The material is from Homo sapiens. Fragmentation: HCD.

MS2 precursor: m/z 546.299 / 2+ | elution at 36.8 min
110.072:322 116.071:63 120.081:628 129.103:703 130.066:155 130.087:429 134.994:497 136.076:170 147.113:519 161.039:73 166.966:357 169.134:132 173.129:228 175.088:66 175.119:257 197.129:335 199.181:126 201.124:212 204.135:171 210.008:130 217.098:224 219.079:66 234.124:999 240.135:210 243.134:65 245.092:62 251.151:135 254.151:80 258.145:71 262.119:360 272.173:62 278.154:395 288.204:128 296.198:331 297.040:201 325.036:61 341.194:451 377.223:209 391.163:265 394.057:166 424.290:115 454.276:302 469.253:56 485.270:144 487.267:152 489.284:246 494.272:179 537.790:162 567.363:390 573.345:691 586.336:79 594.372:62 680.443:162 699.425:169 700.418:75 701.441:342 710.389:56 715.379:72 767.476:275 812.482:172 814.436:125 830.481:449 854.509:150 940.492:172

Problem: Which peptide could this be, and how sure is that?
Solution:
1) NFEKPVVMK 99%

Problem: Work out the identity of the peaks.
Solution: 120.081 F immonium | 129.103 y1-H2O | 130.087 y1-NH3 | 147.113 y1 | 169.134 internal PV-CO | 197.129 internal PV | 234.124 a2 | 240.135 internal EK-H2O | 245.092 b2-NH3 | 258.145 internal EK | 262.119 b2 | 278.154 y2 | 296.198 internal PVV | 377.223 y3 | 391.163 b3 | 424.290 internal KPVV | 489.284 y8 2+ | 537.790 parent-NH3 2+ | 573.345 y5 | 701.441 y6 | 715.379 b6 | 830.481 y7

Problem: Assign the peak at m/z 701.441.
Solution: What appears at m/z 701.441 is y6, namely the last 6 residues (KPVVMK), charge 1+.

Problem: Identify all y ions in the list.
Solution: y1, y2, y3, y5, y6, y7 and y8.